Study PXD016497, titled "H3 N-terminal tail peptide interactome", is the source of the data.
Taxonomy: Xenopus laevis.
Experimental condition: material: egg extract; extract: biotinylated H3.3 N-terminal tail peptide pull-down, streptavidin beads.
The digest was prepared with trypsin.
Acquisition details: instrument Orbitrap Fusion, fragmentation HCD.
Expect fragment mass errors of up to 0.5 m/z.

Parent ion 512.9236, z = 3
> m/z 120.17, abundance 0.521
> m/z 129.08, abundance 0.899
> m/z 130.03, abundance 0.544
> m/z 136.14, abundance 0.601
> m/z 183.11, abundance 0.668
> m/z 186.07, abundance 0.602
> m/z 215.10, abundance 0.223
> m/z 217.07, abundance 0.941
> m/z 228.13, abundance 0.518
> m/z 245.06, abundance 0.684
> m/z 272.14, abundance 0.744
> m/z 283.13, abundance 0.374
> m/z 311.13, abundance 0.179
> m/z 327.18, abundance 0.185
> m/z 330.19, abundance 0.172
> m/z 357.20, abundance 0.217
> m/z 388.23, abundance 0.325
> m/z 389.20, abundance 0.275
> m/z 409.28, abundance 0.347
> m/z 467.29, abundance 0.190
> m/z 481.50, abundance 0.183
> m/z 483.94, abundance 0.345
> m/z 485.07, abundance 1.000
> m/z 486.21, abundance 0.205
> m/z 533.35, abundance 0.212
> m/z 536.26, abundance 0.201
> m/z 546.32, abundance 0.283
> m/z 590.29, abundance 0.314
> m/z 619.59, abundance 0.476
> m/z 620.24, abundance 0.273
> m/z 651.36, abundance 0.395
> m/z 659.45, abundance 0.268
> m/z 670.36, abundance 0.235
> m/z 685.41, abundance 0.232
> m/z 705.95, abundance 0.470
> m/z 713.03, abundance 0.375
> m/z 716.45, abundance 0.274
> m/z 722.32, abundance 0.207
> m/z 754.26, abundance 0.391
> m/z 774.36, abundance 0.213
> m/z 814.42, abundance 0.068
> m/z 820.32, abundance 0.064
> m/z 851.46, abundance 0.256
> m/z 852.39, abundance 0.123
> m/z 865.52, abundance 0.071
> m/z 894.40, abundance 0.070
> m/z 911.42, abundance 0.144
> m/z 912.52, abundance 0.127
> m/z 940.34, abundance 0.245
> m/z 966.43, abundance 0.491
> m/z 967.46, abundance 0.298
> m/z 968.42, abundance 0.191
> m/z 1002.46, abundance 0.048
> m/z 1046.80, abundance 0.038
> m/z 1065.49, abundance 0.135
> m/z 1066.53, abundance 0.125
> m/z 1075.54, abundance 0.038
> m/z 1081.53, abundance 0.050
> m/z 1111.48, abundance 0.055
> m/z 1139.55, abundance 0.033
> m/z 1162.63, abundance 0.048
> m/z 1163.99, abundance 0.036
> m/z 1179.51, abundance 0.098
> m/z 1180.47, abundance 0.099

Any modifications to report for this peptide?
Modifications to report: none.

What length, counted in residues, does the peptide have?
Its length is 13 residues.

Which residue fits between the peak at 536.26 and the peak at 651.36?
They sit 115.10 apart, and that matches aspartate (D) (residue mass 115.03).

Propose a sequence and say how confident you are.
DEINVDSLDFNKK [99%]

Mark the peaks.
120.17 → imm. F
129.08 → y1-18
217.07 → a2
245.06 → b2
330.19 → a3
483.94 → y8^2
533.35 → y9^2
536.26 → y4
590.29 → y10^2
651.36 → y5
851.46 → y7
852.39 → y7 13C
966.43 → y8
967.46 → y8 13C
1065.49 → y9
1162.63 → y10-17
1179.51 → y10

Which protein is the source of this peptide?
Serine/threonine-protein phosphatase 2A 55 kDa regulatory subunit B delta isoform (ppp2r2d, Q7ZX64), residues 406 to 418 (other genes whose proteins hold it: 2).

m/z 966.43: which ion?
The annotation at m/z 966.43 is y8, which stands for the last 8 residues (DSLDFNKK), charge 1+.

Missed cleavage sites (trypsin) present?
Missed after K12; count 1.

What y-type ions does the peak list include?
y4, y5, y7, y8, y9 and y10.